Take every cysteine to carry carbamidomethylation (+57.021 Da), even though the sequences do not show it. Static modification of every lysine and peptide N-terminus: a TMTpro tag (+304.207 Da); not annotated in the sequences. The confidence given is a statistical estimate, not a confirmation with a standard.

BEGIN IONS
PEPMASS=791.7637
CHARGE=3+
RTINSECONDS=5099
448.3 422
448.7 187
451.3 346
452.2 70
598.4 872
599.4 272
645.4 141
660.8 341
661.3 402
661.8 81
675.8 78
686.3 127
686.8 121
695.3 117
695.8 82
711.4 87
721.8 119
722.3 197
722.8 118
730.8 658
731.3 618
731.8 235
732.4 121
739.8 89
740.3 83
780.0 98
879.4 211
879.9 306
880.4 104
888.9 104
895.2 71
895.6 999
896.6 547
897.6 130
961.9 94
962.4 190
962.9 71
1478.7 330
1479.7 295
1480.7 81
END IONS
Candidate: QLVSEEDNTSAPSLFK, 90%
PTMs: only the fixed ones
Chemical formula: C92[13C]14H171N21[15N]4O35
Calculated monoisotopic mass: 2372.2721 Da
Mass error: -1.2 ppm
Bond coverage: 6 of 15
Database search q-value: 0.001
Protein's organism: Homo sapiens
Observed mass: 2372.269 Da
Fragment annotation:
y5^2: 448.3
y1: 451.3
y1+i: 452.2
y2: 598.4
y2+i: 599.4
b3: 645.4
b9^2: 661.3
b10-H2O^2: 695.3
y3: 711.4
b11-H2O^2: 730.8
b11^2: 739.8
b14-H2O^2: 879.4
b14^2: 888.9
y5: 895.6
y5+i: 896.6
b15^2 or y15-H2O^2: 961.9
b11: 1478.7
b11+i: 1479.7

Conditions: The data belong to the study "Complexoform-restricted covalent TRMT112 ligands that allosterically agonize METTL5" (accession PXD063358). The sample was sourced from Homo sapiens. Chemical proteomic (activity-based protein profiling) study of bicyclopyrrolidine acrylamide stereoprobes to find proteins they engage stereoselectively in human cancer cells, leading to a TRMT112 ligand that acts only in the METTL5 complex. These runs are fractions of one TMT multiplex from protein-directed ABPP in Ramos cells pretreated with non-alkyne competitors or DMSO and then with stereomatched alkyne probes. Sample details: strain: Ramos; material: cells; extract: streptavidin enrichment of probe-labelled proteins (protein-directed ABPP); method: TMT multiplex, MS3, Orbitrap; multiplexed conditions: DMSO or competitors FWG-1A, FWG-1B, FWG-2A, FWG-2B (50 µM, 3 h) followed by alkyne probes FWG-3A, FWG-3B, FWG-4A, FWG-4B (10 µM, 1 h); fraction: 07. Protein cleavage by trypsin. Fragmentation | CID. MS2 resolution: low (0.5 m/z tolerance).